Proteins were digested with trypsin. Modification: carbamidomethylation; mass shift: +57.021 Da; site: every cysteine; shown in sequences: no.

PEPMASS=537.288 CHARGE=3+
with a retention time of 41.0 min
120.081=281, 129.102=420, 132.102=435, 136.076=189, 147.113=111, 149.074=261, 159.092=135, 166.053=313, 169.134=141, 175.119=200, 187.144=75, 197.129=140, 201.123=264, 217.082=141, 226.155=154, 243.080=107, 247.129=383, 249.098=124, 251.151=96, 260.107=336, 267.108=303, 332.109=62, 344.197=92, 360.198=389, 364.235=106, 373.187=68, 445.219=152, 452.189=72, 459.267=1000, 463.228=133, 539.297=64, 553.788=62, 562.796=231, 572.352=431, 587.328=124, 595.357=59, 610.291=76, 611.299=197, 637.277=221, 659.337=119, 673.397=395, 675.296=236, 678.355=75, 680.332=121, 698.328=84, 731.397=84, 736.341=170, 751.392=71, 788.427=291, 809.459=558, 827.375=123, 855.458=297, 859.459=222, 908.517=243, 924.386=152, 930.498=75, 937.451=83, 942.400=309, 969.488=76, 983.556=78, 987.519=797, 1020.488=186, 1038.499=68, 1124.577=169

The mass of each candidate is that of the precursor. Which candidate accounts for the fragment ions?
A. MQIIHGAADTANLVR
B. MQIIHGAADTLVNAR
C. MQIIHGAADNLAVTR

MQIIHGAADTLVNAR, listed as B. Compare the matched b and y ions: 14 for A, 16 for B and 12 for C.

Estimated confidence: almost certain, 99%
Identified fragments: y1 at 175.119, b2-NH3 at 243.080, b2 at 260.107, y3 at 360.198, internal-IIH at 364.235, b3 at 373.187, y4 at 459.267, y11-H2O²⁺ at 553.788, y11²⁺ at 562.796, y5 at 572.352, y6 at 673.397, y14-NH3²⁺ at 731.397, b7 at 751.392, y7 at 788.427, y8 at 859.459, y9 at 930.498, b9 at 937.451, y10 at 987.519, b10-H2O at 1020.488, b10 at 1038.499, y11 at 1124.577